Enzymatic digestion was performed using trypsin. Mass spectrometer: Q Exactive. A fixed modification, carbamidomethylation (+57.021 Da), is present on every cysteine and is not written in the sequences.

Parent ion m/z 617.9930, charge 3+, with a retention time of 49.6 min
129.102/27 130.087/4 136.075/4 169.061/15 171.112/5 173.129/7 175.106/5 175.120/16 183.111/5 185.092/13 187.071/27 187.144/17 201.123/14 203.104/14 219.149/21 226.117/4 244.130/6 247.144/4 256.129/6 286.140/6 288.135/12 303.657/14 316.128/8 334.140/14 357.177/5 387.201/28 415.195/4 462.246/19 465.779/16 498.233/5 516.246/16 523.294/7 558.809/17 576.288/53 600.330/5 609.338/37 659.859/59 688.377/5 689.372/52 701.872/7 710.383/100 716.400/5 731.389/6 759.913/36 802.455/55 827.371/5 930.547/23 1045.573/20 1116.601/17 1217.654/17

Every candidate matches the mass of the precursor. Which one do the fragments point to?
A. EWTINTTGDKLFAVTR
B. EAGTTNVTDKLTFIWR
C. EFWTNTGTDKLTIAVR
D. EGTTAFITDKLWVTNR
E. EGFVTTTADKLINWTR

Option E, EGFVTTTADKLINWTR. Matched b and y fragment ions: 2 for A, 1 for B, 1 for C, 2 for D and 18 for E.

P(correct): 0.99
Explained peaks: [(169.061, "b2-H2O+"), (173.129, "internal-VT-CO"), (175.106, "internal-TT-CO"), (175.120, "y1+"), (183.111, "internal-VT-H2O"), (185.092, "internal-TT-H2O"), (187.071, "b2+"), (201.123, "internal-VT"), (203.104, "internal-TT"), (219.149, "internal-FV-CO"), (244.130, "internal-DK"), (247.144, "internal-FV"), (288.135, "internal-WT"), (316.128, "b3-H2O+"), (334.140, "b3+"), (415.195, "b4-H2O+"), (462.246, "y3+"), (465.779, "y7++"), (516.246, "b5-H2O+"), (523.294, "y8++"), (558.809, "y9++"), (576.288, "y4+"), (600.330, "y10-H2O++"), (609.338, "y10++"), (659.859, "y11++"), (689.372, "y5+"), (701.872, "y12-NH3++"), (710.383, "y12++"), (759.913, "y13++"), (802.455, "y6+"), (930.547, "y7+"), (1045.573, "y8+"), (1116.601, "y9+"), (1217.654, "y10+")]